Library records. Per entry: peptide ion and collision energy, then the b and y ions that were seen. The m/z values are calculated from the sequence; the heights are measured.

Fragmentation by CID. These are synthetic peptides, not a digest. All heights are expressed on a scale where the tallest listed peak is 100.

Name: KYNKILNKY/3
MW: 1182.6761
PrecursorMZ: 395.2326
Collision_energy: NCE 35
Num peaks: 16
136.074 5 Imm-Y
182.081 3 y1
310.176 6 y2
324.197 4 b5++
325.697 6 y5++
380.739 1 b6++
389.745 100 y6++
406.208 1 b3
424.219 5 y3
437.761 2 b7++
446.766 4 y7++
501.808 17 b8++
528.298 25 y8++
534.303 6 b4
537.303 14 y4
650.387 2 y5

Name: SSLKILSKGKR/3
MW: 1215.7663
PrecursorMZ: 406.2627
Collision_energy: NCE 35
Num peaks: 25
175.071 41 b2
180.621 6 y3++
244.669 6 y4++
265.171 1 b5++
288.155 18 b3
303.214 5 y2
321.713 20 b6++
344.727 19 y6++
360.235 61 y3
365.229 6 b7++
401.269 2 y7++
416.250 3 b4
429.276 2 b8++
457.787 26 b9++
465.316 74 y8++
488.330 15 y4
521.858 100 y9++
529.334 18 b5
565.374 17 y10++
575.362 24 y5
642.419 13 b6
688.446 11 y6
729.451 6 b7
801.531 7 y7
857.545 1 b8

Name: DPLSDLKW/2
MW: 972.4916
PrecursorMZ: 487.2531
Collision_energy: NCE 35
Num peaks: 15
205.097 39 y1
213.087 13 b2
326.171 43 b3
333.192 14 y2
381.213 18 y6++
385.208 6 b7++
413.203 24 b4
429.740 26 y7++
446.276 33 y3
528.230 24 b5
561.303 34 y4
641.314 35 b6
648.335 100 y5
761.419 28 y6
769.409 58 b7

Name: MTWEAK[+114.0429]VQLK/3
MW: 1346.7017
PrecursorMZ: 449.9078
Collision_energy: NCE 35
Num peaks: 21
147.113 3 y1
233.095 12 b2
244.166 1 y4++
260.197 7 y2
365.235 14 y5++
388.255 11 y3
400.753 23 y6++
419.175 3 b3
431.200 41 b6++
465.274 2 y7++
480.734 2 b7++
487.324 29 y4
544.763 2 b8++
548.217 13 b4
558.314 100 y8++
601.305 7 b9++
608.838 69 y9++
619.254 4 b5
729.462 3 y5
800.499 6 y6
929.541 4 y7

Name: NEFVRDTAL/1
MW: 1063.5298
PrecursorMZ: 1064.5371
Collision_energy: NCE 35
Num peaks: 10
391.161 19 b3
490.230 5 b4
575.315 5 y5
646.331 22 b5
674.383 9 y6
761.358 48 b6
821.452 100 y7
862.405 12 b7
933.442 26 b8
950.494 11 y8